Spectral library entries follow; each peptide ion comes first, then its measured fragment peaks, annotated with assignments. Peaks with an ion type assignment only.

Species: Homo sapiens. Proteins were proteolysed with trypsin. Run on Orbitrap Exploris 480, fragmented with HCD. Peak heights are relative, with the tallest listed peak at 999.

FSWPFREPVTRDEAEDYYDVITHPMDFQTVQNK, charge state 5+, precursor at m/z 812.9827
120.081 999 imm. F
129.102 185 y1-H2O
130.086 67 y1-NH3
136.076 863 imm. Y
147.113 115 y1
159.092 644 imm. W
197.129 54 int PV
207.113 211 a2
228.134 63 int VQ
235.109 87 b2
239.114 69 int TH
261.156 192 y2
279.098 57 int DY
371.205 63 y3-H2O
372.187 92 y3-NH3
389.215 85 y3
403.176 57 b3-H2O
488.285 55 y4
589.335 97 y5
604.295 64 y10++
672.824 74 y11++
723.352 69 y12++
779.886 118 y13++
829.418 125 y14++
886.937 171 y15++
887.431 223 y15++ 13C
924.443 101 b15++
968.469 142 y16++
981.954 702 b16++
1063.493 280 b17++
1110.525 57 y9
1111.532 64 y9 13C
1202.530 86 b19++
1203.027 169 b19++ 13C
1207.575 393 y10
Assignment confidence: 99%

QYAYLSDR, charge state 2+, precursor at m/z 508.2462
136.076 999 imm. Y
158.092 111 y1-NH3
175.119 641 y1
201.122 33 int LS
207.113 90 int YA-CO
235.109 85 int YA
264.134 181 a2
273.122 40 y2-NH3
274.118 165 b2-H2O
275.103 43 b2-NH3
290.146 44 y2
292.131 38 b2
345.155 79 b3-H2O
346.141 61 b3-NH3
360.151 56 y3-NH3
377.178 347 y3
490.262 549 y4
499.240 360 p-H2O++
653.325 548 y5
706.349 24 y6-H2O
707.336 28 y6-NH3
724.361 850 y6
887.422 105 y7
Assignment confidence: 99%

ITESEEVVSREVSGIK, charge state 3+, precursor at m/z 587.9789
129.102 407 y1-H2O
130.086 302 y1-NH3
147.113 499 y1
187.144 603 a2
189.087 60 int ES-CO
197.128 211 b2-H2O
199.071 65 int ES-H2O
203.103 190 int TE-CO
213.087 63 int TE-H2O
215.139 301 b2
217.082 86 int ES
231.097 184 int TE
241.082 42 int EE-H2O
259.094 45 int EE
260.196 72 y2
317.218 95 y3
318.130 46 int TES
326.171 52 b3-H2O
328.113 48 int ESE-H2O
346.125 116 int ESE
404.250 165 y4
475.165 45 int ESEE
487.788 53 y9++
503.319 44 y5
537.321 94 y10++
601.838 182 y11++
666.361 149 y12++
709.876 653 y13++
765.393 221 y14-H2O++
774.398 838 y14++
788.458 47 y7
815.917 129 y15-H2O++
824.921 999 y15++
858.467 62 y8-NH3
875.491 171 y8
957.539 52 y9-NH3
974.563 244 y9
1073.633 130 y10
1185.633 38 y11-NH3
1202.675 107 y11
1331.713 51 y12
1418.745 92 y13
1502.727 79 b14
Assignment confidence: 99%

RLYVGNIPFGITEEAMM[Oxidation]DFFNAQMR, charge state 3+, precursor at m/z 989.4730
120.081 229 imm. F
136.076 165 imm. Y
175.119 221 y1
203.103 40 int TE-CO
213.087 47 int TE-H2O
215.139 50 int IT
217.134 102 b3++
231.098 129 int TE
245.129 98 int PF
259.093 46 int EE
263.069 38 int M[Oxidation]D
302.150 241 int PFG
306.160 99 y2
360.140 105 int TEE
415.237 89 int IPFG
431.178 51 int TEEA
433.255 54 b3
434.215 101 y3
457.261 68 b8++
504.330 39 a4
505.254 97 y4
516.281 49 int PFGIT
532.328 84 b4
559.318 56 b10++
615.847 42 b11++
619.299 172 y5
645.320 53 int PFGITE
657.367 39 b12-H2O++
666.382 55 b12++
703.389 273 b6
721.894 49 b13-H2O++
766.368 254 y6
788.480 571 a7
795.423 53 b14++
799.445 49 b7-NH3
816.473 999 b7
830.935 47 b15++
913.435 207 y7
1028.464 258 y8
1060.593 184 b9
1111.500 262 y9-CH4SO
1117.618 367 b10
1175.494 261 y9
1202.710 210 a11
1230.701 358 b11
1242.546 238 y10-CH4SO
1306.538 188 y10
1331.751 66 b12
1377.581 141 y11
1460.809 89 b13
1506.601 68 y12
1571.668 58 y13-CH4SO
1589.838 108 b14
1632.872 40 a15
1635.673 54 y13
1660.869 84 b15
1672.718 87 y14-CH4SO
1736.722 64 y14
1791.902 38 b16
Assignment confidence: 95%